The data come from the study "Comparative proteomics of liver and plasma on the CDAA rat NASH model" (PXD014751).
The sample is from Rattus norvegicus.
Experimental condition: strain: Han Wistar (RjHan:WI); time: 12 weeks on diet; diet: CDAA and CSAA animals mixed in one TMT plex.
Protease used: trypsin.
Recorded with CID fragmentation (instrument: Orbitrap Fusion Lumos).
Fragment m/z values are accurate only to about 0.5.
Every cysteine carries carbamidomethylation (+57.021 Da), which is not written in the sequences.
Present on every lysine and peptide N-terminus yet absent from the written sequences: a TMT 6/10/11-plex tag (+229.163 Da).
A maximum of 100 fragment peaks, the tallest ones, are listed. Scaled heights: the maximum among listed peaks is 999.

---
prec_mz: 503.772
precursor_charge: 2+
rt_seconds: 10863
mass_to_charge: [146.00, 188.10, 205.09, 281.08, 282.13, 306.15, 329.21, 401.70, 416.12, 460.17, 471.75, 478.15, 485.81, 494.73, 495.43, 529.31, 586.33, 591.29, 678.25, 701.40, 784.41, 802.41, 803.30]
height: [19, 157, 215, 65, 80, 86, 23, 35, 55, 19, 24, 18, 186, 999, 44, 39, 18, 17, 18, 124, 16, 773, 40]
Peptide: VSLGDTW
Probability correct: 0.99
Close rivals: nothing close
Modified residues: only the fixed ones
Calculated mass: 1005.5334 Da
Matched intensity: 85%
Protein: Acyl-coenzyme A oxidase (Acox2, A6K0B3)
Measured neutral mass: 1005.529 Da
Stretches of unproven order: none
Peak identities: 205.09 = y1, 306.15 = y2, 591.29 = y5, 329.21 = b1, 416.12 = b2, 529.31 = b3, 586.33 = b4, 701.40 = b5, 802.41 = b6, 188.10 = y1-NH3, 460.17 = y4-H2O, 784.41 = b6-H2O, 494.73 = prec-H2O²⁺, 495.43 = prec-NH3²⁺, 803.30 = b6 13C